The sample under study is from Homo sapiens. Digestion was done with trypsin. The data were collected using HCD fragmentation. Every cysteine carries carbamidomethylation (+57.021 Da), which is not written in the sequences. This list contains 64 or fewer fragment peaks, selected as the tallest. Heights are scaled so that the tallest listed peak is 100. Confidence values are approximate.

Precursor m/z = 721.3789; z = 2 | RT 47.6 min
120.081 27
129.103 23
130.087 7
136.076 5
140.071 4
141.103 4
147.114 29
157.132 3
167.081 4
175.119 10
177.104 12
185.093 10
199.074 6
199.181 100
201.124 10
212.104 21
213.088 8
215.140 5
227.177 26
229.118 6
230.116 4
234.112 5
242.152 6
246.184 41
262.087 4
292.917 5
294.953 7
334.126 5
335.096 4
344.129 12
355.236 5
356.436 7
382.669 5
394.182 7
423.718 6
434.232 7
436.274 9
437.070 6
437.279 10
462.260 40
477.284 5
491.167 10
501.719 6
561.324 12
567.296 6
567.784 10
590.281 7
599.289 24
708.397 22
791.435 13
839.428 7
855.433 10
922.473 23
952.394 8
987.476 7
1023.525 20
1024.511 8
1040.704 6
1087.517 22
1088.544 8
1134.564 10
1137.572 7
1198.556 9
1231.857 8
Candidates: {"LIQTMM(+15.99)FVSEVK": "fair", "LIQTM(+15.99)MFVSEVK": "speculative"}
Precursor neutral mass: 1440.743 Da
Fragment assignments, assuming the first: a2 199.18; y2 246.18; y4 462.26; y1 147.11; imm(F) 120.08; b2 227.18; y10-H2O++ 599.29; y8-CH4SO 922.47; y1-H2O 129.10; y6 708.40; y9 1087.52; internal-QT-H2O 212.10; y9-CH4SO 1023.53; y7-CH4SO 791.44; y5 561.32; y7 855.43; internal-EV-CO 201.12; y10-NH3 1198.56; internal-M(+15.99)FV 394.18; y1-NH3 130.09; internal-EV 229.12; internal-IQ 242.15; b3 355.24; internal-QT 230.12